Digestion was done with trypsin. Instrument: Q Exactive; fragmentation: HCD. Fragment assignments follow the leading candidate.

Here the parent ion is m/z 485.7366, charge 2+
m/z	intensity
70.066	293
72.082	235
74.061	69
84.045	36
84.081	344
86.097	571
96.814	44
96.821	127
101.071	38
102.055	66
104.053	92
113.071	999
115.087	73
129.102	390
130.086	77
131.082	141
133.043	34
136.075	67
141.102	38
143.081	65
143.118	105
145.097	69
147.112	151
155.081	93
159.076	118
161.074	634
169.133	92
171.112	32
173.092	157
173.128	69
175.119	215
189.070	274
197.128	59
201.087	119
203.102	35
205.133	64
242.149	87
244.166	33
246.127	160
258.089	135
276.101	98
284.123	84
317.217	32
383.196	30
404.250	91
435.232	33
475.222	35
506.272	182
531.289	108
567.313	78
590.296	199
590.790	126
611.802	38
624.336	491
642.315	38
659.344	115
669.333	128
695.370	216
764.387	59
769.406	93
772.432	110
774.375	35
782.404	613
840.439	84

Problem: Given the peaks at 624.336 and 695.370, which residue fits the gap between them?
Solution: Gap of 71.034 observed, consistent with residue mass 71.037 for alanine (A).

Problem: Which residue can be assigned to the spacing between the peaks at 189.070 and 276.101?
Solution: The residue mass of serine (S) is 87.032, which matches the gap of 87.031.

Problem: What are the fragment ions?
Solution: y1 = 147.112; y3 = 317.217; y4 = 404.250; y5 = 567.313; y6 = 624.336; y7 = 695.370; y8 = 782.404; b2 = 189.070; b3 = 276.101; y1-H2O = 129.102; y1-NH3 = 130.086; y8-H2O = 764.387; y8-NH3²⁺ = 383.196; b3-H2O = 258.089; a2 = 161.074; immonium K-NH3 = 84.081; immonium L/I = 86.097; immonium M = 104.053; immonium Y = 136.075

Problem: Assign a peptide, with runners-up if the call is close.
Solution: GMSAGYSGIK (prob. 0.99)

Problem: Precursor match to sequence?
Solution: Calculated m/z 485.7368 implies an error of -0.3 ppm.